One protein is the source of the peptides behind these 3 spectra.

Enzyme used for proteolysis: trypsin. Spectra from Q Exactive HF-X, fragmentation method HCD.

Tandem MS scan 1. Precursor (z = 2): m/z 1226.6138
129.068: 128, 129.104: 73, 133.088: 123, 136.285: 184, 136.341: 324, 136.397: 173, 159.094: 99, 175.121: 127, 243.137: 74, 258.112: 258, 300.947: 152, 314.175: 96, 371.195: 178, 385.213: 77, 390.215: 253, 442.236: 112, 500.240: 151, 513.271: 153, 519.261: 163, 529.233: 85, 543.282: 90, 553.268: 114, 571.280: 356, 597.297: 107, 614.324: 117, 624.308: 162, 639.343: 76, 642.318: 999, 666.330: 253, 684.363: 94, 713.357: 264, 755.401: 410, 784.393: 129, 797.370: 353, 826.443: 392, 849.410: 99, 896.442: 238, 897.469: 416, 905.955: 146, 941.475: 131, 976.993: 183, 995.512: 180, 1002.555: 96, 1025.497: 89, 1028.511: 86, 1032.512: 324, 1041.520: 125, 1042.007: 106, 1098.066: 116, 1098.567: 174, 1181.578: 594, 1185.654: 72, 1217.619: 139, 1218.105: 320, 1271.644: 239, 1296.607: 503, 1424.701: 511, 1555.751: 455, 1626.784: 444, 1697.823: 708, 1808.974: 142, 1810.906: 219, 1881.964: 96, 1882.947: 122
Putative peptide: GAELEAAIAAMKDGEVVMFENTR
Est. probability: 0.99
Assignments: 642.318 = b7; 1697.823 = y15; 1181.578 = y10; 1424.701 = y12; 1296.607 = y11; 1555.751 = y13; 1626.784 = y14; 897.469 = b10; 755.401 = b8; 826.443 = b9; 571.280 = b6; 797.370 = y6; 1032.512 = y19-H2O++; 1218.105 = precursor-NH3++; 258.112 = b3; 390.215 = y3; 666.330 = y5; 1271.644 = b13; 896.442 = y7; 1810.906 = y16; 976.993 = y18++; 995.512 = y8; 371.195 = b4; 1098.567 = y20++ 13C; 519.261 = y4; 624.308 = b7-H2O; 500.240 = b5; 905.955 = y16++; 1217.619 = precursor-H2O++; 941.475 = y17++; 129.068 = b2; 175.121 = y1; 1041.520 = y19++; 614.324 = a7; 1098.066 = y20++; 553.268 = b6-H2O; 849.410 = y15++; 314.175 = internal AEL; 1881.964 = y17; 543.282 = a6; 1028.511 = b11; 385.213 = internal LEAA; 243.137 = internal EL

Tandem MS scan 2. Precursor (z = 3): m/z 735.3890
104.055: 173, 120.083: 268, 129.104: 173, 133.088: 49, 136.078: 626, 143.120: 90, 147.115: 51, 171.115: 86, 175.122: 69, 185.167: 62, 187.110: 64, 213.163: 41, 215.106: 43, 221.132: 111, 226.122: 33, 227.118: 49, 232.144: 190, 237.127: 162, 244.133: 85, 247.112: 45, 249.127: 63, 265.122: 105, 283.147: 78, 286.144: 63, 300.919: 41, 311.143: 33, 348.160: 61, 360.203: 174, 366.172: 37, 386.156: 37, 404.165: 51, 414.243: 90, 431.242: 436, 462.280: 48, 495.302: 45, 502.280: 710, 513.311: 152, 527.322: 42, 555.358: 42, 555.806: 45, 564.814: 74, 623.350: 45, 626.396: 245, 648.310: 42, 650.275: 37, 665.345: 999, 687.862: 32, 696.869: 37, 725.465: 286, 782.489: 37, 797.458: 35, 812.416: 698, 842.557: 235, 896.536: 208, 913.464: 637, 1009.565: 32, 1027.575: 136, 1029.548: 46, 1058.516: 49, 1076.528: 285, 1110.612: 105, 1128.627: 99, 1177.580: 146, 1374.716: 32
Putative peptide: VADKVLVGGGMTYTFYAAQGR
Est. probability: 0.99
Assignments: 665.345 = y6; 502.280 = y5; 812.416 = y7; 913.464 = y8; 136.078 = imm(Y); 431.242 = y4; 725.465 = b7; 1076.528 = y9; 120.083 = imm(F); 626.396 = b6; 896.536 = b10; 232.144 = y2; 360.203 = y3; 104.055 = imm(M); 237.127 = internal TY-CO; 513.311 = b5; 1177.580 = y10; 1027.575 = b11; 221.132 = internal TF-CO; 1110.612 = b12-H2O; 265.122 = internal TY; 1128.627 = b12; 143.120 = a2; 414.243 = b4; 171.115 = b2; 244.133 = internal DK; 283.147 = internal FY-CO; 564.814 = b12++; 175.122 = y1; 249.127 = internal TF; 286.144 = b3; 185.167 = internal VL-CO; 348.160 = internal TYT-H2O; 1058.516 = y9-H2O; 495.302 = b5-H2O; 247.112 = internal TY-H2O; 555.806 = b12-H2O++; 213.163 = internal VL; 782.489 = b8; 696.869 = b14++; 366.172 = internal TYT; 311.143 = internal FY; 1009.565 = b11-H2O; 687.862 = b14-H2O++; 1374.716 = b14-H2O

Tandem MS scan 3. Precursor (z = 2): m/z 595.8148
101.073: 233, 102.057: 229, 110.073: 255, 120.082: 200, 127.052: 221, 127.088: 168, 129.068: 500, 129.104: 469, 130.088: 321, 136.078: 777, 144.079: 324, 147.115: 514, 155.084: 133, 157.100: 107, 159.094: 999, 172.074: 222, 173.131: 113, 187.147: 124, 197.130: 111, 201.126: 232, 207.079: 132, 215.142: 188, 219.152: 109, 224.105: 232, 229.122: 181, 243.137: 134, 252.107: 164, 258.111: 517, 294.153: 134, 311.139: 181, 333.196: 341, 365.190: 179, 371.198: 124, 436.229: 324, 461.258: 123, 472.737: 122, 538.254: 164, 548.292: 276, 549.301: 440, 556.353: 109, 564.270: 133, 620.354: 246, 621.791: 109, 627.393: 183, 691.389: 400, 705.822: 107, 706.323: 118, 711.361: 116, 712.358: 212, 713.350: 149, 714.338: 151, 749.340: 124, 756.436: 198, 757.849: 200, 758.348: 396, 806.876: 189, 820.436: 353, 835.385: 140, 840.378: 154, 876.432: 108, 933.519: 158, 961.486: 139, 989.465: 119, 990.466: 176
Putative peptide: GAELEAAIAAM[Oxidation]K
Est. probability: 0.99
Assignments: 258.111 = b3; 147.115 = y1; 129.068 = b2; 129.104 = y1-H2O; 691.389 = y7; 820.436 = y8; 436.229 = y4; 130.088 = y1-NH3; 620.354 = y6; 101.073 = a2; 102.057 = imm(E); 756.436 = y8-CH4SO; 627.393 = y7-CH4SO; 365.190 = y3; 933.519 = y9; 294.153 = y2; 371.198 = b4; 556.353 = y6-CH4SO

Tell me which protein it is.
Phosphoglycerate kinase (pgk, A0AAW9JT32, Carnobacterium maltaromaticum).

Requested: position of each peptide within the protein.
GAELEAAIAAMK (97-108), GAELEAAIAAMKDGEVVMFENTR (97-119), VADKVLVGGGMTYTFYAAQGR (216-236).

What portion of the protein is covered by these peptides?
Coverage by residue: 44 of 394 (11%).